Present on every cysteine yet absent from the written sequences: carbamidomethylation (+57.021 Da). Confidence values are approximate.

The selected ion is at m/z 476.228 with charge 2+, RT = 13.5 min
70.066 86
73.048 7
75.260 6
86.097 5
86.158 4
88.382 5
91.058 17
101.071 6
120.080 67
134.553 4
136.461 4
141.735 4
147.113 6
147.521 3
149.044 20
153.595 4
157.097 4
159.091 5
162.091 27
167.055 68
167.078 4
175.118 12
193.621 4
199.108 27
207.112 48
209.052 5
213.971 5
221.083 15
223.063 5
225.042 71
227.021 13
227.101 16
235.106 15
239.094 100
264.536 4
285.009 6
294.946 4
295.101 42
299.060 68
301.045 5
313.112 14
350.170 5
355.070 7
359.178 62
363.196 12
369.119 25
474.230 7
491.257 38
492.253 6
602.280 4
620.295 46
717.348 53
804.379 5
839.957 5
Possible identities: {"FSPEQTSR": "99%"}
PTMs: none
Monoisotopic mass: 950.4458 Da
Share of listed intensity explained: 46%
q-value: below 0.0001
From protein: Ribonuclease G (rng, A0A0K2G8M1)
Residues: 262-269
Organism: Nitrospira moscoviensis
Observed mass: 950.441 Da
Interpreted peaks: 70.066 -> immonium P, 101.071 -> immonium Q, 120.080 -> immonium F, 175.118 -> y1+, 199.108 -> internal PE-CO, 207.112 -> a2+, 227.101 -> internal PE, 235.106 -> b2+, 350.170 -> y6-H2O++, 359.178 -> y6++, 363.196 -> y3+, 474.230 -> y4-NH3+, 491.257 -> y4+, 602.280 -> y5-H2O+, 620.295 -> y5+, 717.348 -> y6+, 804.379 -> y7+

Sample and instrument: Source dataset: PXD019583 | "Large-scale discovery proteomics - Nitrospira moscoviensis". Species of origin: Nitrospira moscoviensis. Sample details: run type: fraction series; strain: M-1; genome: NZ_CP011801.1; material: cells; medium: NOB mineral salts medium with nitrite; setting: membrane bioreactor, steady state; extract: soluble protein fraction, high pH reversed-phase fractionated; fraction: high pH fraction 8. The protease here was trypsin. MS instrument: Q Exactive.